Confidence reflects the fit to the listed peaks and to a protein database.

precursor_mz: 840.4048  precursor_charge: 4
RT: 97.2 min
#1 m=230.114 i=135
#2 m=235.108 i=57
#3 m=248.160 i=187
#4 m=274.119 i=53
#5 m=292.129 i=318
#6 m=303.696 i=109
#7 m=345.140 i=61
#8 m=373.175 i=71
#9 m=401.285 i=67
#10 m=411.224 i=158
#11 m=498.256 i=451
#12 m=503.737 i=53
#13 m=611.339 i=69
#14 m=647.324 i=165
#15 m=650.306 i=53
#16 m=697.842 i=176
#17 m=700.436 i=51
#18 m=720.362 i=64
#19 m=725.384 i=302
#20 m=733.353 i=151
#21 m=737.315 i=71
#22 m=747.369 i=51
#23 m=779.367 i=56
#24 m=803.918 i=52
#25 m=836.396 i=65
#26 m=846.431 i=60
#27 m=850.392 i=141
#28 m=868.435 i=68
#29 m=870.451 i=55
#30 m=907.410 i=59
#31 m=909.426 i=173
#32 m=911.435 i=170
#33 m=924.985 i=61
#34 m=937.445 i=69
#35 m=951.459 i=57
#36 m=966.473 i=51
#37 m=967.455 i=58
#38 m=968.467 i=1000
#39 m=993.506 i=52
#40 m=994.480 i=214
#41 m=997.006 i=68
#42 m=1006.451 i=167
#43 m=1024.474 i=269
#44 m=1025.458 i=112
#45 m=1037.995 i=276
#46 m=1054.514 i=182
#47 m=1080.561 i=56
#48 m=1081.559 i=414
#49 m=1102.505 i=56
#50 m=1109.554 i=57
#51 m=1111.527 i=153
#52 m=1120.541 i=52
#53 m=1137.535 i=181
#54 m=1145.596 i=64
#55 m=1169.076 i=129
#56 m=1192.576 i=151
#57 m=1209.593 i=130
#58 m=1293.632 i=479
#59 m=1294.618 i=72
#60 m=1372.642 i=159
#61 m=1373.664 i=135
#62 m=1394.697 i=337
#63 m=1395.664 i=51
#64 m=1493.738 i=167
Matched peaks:
y9: 968.467
y4: 498.256
y10: 1081.559
b2: 292.129
y6: 725.384
y19(2+): 1037.995
b8: 1024.474
y18(2+): 994.480
y2: 248.160
b9: 1137.535
y16(2+): 909.426
y8: 911.435
b8-H2O: 1006.451
y3: 411.224
y20(2+): 1111.527
y11-NH3: 1192.576
y11: 1209.593
b7: 937.445
y5: 611.339
b6: 836.396
y9-NH3: 951.459
FS internal: 235.108
a9: 1109.554
b2-H2O: 274.119
b8-H2O(2+): 503.737
b5: 650.306
b9-NH3: 1120.541
Rank 1: YQKTEWTSIFSGLDSDKYQIGAN[Deamidated]NISYTK (prob. 95%)
Calculated mass: 3357.6041 Da; Explained intensity: 57%; Cleavages seen: 18 of 28; Order taken from the database: Y1-Q2, K3-E5, G12-L13, D14-Y18, A22-N23, T28-K29

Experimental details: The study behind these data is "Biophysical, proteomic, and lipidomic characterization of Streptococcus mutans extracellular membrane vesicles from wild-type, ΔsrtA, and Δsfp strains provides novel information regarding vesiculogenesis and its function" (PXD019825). The sample derives from Streptococcus mutans serotype C. Digestion protease: trypsin. Spectrometer: Q Exactive HF.